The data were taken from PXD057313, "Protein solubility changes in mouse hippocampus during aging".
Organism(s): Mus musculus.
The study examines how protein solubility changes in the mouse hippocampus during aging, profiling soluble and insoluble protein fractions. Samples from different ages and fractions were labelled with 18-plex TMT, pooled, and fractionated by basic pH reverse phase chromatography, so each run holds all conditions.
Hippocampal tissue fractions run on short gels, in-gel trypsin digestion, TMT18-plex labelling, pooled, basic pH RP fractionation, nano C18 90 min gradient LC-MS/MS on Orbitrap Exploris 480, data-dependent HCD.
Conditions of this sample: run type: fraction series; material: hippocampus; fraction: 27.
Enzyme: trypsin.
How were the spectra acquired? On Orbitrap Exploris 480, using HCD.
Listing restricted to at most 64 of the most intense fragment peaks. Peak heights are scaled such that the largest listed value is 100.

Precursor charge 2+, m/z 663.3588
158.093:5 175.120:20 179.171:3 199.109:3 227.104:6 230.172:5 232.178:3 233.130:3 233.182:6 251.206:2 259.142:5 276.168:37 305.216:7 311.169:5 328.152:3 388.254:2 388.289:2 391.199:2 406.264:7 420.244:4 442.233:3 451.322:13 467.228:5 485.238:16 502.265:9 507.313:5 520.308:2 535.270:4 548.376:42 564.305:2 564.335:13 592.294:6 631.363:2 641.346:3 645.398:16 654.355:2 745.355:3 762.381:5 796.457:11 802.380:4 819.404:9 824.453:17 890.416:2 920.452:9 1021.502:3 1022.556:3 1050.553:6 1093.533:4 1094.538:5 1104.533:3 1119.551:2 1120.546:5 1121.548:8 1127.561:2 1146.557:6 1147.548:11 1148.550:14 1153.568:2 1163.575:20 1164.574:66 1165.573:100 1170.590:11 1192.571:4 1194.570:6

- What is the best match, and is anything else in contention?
  1) [TMTpro]-TTGPYPETR (0.99)

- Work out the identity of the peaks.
  - 276.168: y2
- 175.120: y1
- 824.453: b5
- 485.238: y4-NH3
- 564.335: b3
- 796.457: a5
- 920.452: y8
- 502.265: y4
- 819.404: y7
- 406.264: b1
- 305.216: intact tag
- 1050.553: b7
- 259.142: y2-NH3
- 762.381: y6
- 158.093: y1-NH3
- 507.313: b2
- 802.380: y7-NH3
- 1022.556: a7
- 745.355: y6-NH3
- 328.152: internal-PET
- 654.355: parent-H2O^2

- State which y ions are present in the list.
  y1, y2, y4, y6, y7 and y8.

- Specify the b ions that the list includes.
  b1, b2, b3, b5 and b7.